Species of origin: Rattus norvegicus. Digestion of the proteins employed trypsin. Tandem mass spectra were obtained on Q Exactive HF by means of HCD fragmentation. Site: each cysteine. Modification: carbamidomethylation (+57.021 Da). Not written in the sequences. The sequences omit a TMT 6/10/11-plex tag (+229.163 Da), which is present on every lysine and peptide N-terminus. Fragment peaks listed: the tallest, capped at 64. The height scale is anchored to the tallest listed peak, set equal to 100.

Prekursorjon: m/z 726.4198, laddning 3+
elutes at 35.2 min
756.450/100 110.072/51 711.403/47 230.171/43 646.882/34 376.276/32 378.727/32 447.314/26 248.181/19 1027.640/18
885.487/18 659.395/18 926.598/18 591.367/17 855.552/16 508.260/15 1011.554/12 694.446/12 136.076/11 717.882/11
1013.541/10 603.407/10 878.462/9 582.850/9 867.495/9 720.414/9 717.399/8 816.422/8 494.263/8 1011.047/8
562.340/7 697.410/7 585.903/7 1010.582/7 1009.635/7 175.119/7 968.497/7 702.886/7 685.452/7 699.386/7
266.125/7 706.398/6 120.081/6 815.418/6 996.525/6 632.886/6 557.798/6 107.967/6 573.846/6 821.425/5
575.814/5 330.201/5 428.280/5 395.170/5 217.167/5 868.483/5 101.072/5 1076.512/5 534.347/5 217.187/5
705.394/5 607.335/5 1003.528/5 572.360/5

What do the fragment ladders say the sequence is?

Precursor at m/z 726.4198 and 3+, hence neutral mass 2176.238 Da.

The y series goes from the C-terminus, and its starting value is water plus a proton (19.018):
y1 376.276: +357.258 = K(+229.16)
y2 447.314: +71.038 = A
y3 562.340: +115.026 = D
y4 659.395: +97.055 = P
y5 756.450: +97.055 = P
y6 885.487: +129.037 = E
y7 1013.541: +128.054 = Q
From the final y ion to the whole peptide (MH+): 1163.70 = unidentified residues

Start at 1.007 (a proton) and follow the b series from the N-terminus:
b ion 572.360: +571.353 = a gap that may be R + W, after taking off the terminal +229.16 (this step gives no order)
b ion 685.452: +113.092 = L/I
b ion 855.552: +170.100 = a gap that may be A + V, or G + L/I (this step gives no order)
b ion 926.598: +71.046 = A
b ion 1027.640: +101.042 = T

Joining the ladders at b 1027.640 and y 1013.541: 137.07 = H

Together the steps give (571.353 Da)L(170.100 Da)ATHQEPPDAK, with each open stretch written as its mass. L stands for leucine or isoleucine, which have the same mass.

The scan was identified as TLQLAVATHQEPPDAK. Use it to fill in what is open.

Gap 571.353 -> [+229.1629]-TLQ (571.353)
Gap 170.100 -> AV (170.106)
The peptide's calculated mass is 2176.226 Da.

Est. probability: 99%
Fragment assignments:
m/z 101.072: immonium Q
m/z 110.072: immonium H
m/z 230.171: intact tag
m/z 266.125: internal HQ
m/z 330.201: y4++
m/z 376.276: y1
m/z 378.727: y5++
m/z 395.170: internal HQE
m/z 447.314: y2
m/z 562.340: y3
m/z 572.360: b3
m/z 573.846: b9-H2O++
m/z 575.814: y8++
m/z 582.850: b9++
m/z 646.882: b10++
m/z 659.395: y4
m/z 685.452: b4
m/z 702.886: b11-NH3++
m/z 711.403: b11++
m/z 720.414: p-H2O+++
m/z 756.450: y5
m/z 855.552: b6
m/z 885.487: y6
m/z 926.598: b7
m/z 996.525: y7-NH3
m/z 1009.635: b8-H2O
m/z 1013.541: y7
m/z 1027.640: b8